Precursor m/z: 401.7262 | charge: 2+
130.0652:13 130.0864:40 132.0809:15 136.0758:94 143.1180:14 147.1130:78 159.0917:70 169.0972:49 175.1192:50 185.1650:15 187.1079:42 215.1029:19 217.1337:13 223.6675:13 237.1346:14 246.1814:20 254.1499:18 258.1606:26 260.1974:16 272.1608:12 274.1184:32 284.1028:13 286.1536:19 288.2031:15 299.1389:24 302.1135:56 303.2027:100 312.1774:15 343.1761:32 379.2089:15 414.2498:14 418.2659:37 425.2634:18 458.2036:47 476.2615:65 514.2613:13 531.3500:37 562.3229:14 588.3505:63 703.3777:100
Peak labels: y1 +K 147.1130, y2 +V 246.1814, y3 +G 303.2027, y5 +WV 588.3505, y6 +D 703.3777, b2 +VD 215.1029, y1-NH3 130.0864, a2 187.1079, internal WVG 343.1761, internal DWVG 458.2036, W immonium 159.0917
Assignment: VDWVGVK
Chance of being right: 0.95
Chemical formula: C38H59N9O10 | Explained intensity: 45% | Backbone bonds with an ion: 5 of 6 | Species: Cajanus cajan | Observed mass: 801.438 Da

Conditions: In terms of species, the sample is from Cajanus cajan. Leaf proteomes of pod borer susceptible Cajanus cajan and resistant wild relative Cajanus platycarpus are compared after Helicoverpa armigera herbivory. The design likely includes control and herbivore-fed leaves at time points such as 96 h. The sample: material: leaf. Protein digestion was performed with trypsin. The data come from Q Exactive HF.